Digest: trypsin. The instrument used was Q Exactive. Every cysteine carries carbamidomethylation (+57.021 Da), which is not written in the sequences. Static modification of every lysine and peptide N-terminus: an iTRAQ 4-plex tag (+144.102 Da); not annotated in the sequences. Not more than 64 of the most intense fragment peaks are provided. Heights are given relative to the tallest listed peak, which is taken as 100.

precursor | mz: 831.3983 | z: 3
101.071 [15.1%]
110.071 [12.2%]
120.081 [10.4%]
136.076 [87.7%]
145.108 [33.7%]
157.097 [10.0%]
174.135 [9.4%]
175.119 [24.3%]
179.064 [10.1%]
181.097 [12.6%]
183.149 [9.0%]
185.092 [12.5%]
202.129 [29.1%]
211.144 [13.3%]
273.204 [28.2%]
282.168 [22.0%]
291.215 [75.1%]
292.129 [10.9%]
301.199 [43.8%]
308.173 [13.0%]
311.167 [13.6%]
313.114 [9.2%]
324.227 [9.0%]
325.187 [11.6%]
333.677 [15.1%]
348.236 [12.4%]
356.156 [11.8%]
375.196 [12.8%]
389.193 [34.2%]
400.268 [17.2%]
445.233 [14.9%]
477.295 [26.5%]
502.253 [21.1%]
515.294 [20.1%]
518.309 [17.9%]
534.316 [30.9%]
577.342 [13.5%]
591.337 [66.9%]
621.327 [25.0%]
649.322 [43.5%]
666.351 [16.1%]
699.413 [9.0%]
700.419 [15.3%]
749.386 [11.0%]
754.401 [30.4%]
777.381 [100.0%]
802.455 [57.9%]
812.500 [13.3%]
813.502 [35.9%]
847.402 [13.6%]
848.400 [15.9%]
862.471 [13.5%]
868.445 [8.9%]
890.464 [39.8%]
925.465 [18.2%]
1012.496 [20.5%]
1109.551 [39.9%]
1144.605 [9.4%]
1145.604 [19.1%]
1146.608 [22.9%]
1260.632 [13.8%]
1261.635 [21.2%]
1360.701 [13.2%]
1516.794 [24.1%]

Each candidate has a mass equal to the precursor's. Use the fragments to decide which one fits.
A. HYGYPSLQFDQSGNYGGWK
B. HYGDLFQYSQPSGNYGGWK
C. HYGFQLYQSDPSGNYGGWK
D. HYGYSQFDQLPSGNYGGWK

Candidate C.

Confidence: 99%
Annotation: 101.07 Q immonium, 110.07 H immonium, 120.08 F immonium, 136.08 Y immonium, 145.11 tag ion, 157.10 internal PS-CO, 185.09 internal PS, 273.20 y1-H2O, 282.17 b1, 291.22 y1, 292.13 internal YQ, 356.16 internal PSGN, 389.19 b5²⁺, 445.23 b2, 477.30 y2, 502.25 b3, 534.32 y3, 591.34 y4, 621.33 a4, 649.32 b4, 749.39 a5, 754.40 y5, 777.38 b5, 862.47 a6, 868.45 y6, 890.46 b6, 925.47 y7, 1012.50 y8, 1109.55 y9